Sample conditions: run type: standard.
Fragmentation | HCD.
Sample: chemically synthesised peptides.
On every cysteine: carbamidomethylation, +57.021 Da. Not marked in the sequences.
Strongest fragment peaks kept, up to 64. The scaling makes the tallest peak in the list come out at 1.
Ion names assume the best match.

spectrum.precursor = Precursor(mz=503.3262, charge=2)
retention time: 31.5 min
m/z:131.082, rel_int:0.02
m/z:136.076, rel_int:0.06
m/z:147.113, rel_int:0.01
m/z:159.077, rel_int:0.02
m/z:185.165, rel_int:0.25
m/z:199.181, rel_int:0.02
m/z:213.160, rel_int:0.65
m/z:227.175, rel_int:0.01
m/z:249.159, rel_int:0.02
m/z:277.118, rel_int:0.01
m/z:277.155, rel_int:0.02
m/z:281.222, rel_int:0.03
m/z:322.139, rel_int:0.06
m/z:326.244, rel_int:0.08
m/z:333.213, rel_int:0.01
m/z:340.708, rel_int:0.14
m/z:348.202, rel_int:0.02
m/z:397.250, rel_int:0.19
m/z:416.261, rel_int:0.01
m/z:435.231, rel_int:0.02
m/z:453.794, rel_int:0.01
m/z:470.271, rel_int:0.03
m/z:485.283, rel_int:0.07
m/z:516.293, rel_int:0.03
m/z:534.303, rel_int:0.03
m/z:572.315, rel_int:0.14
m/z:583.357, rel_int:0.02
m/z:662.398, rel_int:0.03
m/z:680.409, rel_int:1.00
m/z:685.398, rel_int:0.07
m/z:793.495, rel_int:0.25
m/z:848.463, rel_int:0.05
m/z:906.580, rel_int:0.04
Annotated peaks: y(1) 147.113, y(3) 333.213, y(4) 470.271, y(5) 583.357, y(6) 680.409, y(6)²⁺ 340.708, y(7) 793.495, y(7)²⁺ 397.250, y(8) 906.580, y(8)²⁺ 453.794, b(2) 213.160, b(3) 326.244, y(6)-H2O 662.398, a(2) 185.165, internal LI-CO 199.181, internal LI 227.175, internal PLH 348.202, internal PLHS 435.231, internal PLHSV 534.303
Suggested sequence: VLIPLHSVK - secure, 99%
Modified residues: none
Theoretical neutral mass: 1004.6383 Da
Precursor mass error: -0.4 ppm